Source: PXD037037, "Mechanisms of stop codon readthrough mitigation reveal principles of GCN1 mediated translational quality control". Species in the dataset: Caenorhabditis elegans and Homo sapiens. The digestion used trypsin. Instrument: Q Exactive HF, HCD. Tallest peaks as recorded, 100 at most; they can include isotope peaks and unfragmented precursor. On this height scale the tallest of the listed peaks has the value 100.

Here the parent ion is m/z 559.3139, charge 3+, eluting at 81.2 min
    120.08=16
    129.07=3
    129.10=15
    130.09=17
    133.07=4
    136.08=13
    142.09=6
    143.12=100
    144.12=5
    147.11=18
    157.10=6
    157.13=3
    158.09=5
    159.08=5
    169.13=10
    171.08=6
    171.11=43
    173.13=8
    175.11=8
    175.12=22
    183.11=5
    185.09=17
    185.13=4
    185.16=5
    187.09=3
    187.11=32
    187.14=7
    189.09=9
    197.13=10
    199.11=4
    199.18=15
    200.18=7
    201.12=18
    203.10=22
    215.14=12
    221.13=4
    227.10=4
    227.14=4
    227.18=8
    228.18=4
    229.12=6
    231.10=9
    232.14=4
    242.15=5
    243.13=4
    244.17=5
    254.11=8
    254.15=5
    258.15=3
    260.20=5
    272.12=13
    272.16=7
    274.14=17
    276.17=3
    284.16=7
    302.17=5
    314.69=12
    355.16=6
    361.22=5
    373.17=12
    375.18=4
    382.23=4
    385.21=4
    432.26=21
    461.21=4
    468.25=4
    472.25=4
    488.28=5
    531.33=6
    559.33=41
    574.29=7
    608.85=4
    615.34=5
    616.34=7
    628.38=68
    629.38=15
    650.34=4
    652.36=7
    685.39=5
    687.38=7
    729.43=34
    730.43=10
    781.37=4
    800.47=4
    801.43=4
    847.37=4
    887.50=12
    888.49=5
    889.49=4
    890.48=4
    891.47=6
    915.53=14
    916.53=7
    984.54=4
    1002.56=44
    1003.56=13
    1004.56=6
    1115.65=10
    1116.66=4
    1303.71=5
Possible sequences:
- AVTTSTLSK(cm)TPVASVR (confidence 0.75)
Neutral mass: 1674.920 Da
Peak identities:
* 143.12 = a2
* 144.12 = a2 13C
* 158.09 = y1-NH3
* 159.08 = int AS
* 169.13 = int PV-CO
* 171.08 = int TS-H2O
* 171.11 = b2
* 173.13 = int VT-CO
* 175.11 = int TT-CO
* 175.12 = y1
* 183.11 = int VT-H2O
* 185.09 = int TT-H2O
* 187.11 = int SV
* 187.14 = int TL-CO
* 189.09 = int TS
* 197.13 = int PV
* 199.11 = int TP
* 201.12 = int VT
* 203.10 = int TT
* 215.14 = int TL
* 244.17 = a3
* 254.15 = b3-H2O
* 258.15 = int VAS
* 272.16 = b3
* 274.14 = int SK(cm)
* 284.16 = int VTT-H2O
* 302.17 = int VTT
* 314.69 = y6^2+
* 361.22 = y3
* 385.21 = int K(cm)TP
* 432.26 = y4
* 531.33 = y5
* 608.85 = y11^2+
* 628.38 = y6
* 629.38 = y6 13C
* 652.36 = y12^2+
* 729.43 = y7
* 730.43 = y7 13C
* 915.53 = y8
* 916.53 = y8 13C
* 984.54 = y9-H2O
* 1002.56 = y9
* 1003.56 = y9 13C
* 1004.56 = y9 13C2
* 1115.65 = y10
* 1116.66 = y10 13C
* 1303.71 = y12